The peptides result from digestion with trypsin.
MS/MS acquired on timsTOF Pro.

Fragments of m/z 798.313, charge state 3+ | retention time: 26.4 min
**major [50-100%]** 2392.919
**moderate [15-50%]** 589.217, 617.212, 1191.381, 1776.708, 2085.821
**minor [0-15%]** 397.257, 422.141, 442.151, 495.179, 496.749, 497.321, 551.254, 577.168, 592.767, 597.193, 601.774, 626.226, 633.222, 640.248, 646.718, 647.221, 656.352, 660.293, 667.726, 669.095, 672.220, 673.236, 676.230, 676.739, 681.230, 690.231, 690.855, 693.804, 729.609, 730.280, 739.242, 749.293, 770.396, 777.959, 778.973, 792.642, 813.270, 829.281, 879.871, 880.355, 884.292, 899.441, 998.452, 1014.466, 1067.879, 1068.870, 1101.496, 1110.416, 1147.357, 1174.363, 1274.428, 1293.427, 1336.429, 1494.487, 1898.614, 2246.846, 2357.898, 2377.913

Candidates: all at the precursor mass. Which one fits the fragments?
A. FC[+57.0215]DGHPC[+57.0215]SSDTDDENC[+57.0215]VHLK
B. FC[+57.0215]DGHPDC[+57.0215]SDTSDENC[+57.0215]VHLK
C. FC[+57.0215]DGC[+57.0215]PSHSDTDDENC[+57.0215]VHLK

Option B. b and y ions that find a matching peak: 11 for A, 16 for B and 9 for C.

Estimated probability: 0.99
Fragment annotation:
2392.919,p
1776.708,y15
589.217,a5
1191.381,b10
2085.821,y18
617.212,b5
1014.466,y8
899.441,y7
647.221,b11²⁺+i
770.396,y6
397.257,y3
681.230,b12-H2O²⁺
792.642,p-NH3³⁺
1494.487,b13
646.718,b11²⁺
1274.428,b11-H2O
1101.496,y9
601.774,y10²⁺
749.293,y19³⁺
829.281,b7
656.352,y5
592.767,y10-H2O²⁺
690.231,b12²⁺
693.804,y12-H2O²⁺
551.254,y9²⁺
880.355,y15-NH3²⁺